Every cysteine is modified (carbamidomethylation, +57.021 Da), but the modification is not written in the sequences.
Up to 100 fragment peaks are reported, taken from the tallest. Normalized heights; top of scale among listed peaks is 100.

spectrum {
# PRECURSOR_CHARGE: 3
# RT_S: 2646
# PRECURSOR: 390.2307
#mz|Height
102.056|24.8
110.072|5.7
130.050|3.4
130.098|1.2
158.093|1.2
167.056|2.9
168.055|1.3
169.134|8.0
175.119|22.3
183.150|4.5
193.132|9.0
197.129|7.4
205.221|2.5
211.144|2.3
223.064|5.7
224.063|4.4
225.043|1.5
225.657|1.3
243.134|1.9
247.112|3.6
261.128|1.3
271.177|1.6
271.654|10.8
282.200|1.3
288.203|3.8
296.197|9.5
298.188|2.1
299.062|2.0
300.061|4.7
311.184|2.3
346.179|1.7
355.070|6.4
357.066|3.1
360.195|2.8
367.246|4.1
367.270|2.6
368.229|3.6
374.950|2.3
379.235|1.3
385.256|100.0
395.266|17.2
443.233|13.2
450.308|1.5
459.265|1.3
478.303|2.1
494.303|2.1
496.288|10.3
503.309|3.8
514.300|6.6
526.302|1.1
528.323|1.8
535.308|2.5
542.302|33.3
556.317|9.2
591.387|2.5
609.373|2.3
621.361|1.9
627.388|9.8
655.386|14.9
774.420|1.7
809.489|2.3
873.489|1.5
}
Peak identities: y1 (175.119) | y2 (288.203) | y3 (385.256) | y3++ (193.132) | y4 (514.300) | y5 (627.388) | y6 (774.420) | y7 (873.489) | y9++ (535.308) | b2 (197.129) | b3 (296.197) | b4 (395.266) | b5 (542.302) | b6 (655.386) | y1-NH3 (158.093) | y2-NH3 (271.177) | y3-H2O (367.246) | y3-NH3 (368.229) | y4-H2O (496.288) | y5-H2O (609.373) | y7-CH4SO (809.489) | y9-CH4SO++ (503.309) | y9-H2O++ (526.302) | b5-CH4SO (478.303) | b6-CH4SO (591.387) | a2 (169.134) | a4 (367.270) | internal PI-CO (183.150) | internal PI (211.144) | internal LE (243.134) | internal VM(+15.99) (247.112) | internal M(+15.99)L (261.128) | internal VVM(+15.99) (346.179) | internal VM(+15.99)L (360.195) | internal PVVM(+15.99) (443.233) | internal VVM(+15.99)L (459.265) | internal PVVM(+15.99)L (556.317) | E immonium (102.056)
Candidate: VPVVM(+15.99)LEPIR
Assignment confidence: 99%
Monoisotopic mass: 1167.6686 Da | Error: +1.5 ppm | Source protein: Transcription intermediary factor 1-alpha (TRIM24, O15164) | Location: 712-721 | Precursor neutral mass: 1167.670 Da

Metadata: Species of origin: Homo sapiens. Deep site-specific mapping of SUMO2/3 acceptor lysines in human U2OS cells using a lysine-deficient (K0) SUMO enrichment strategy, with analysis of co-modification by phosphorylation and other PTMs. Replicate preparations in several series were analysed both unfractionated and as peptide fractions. Sample conditions: strain: U2OS; material: cells; method: Q Exactive HF; fraction: F4. Proteolysis was carried out with trypsin. The peptide ions were fragmented by HCD.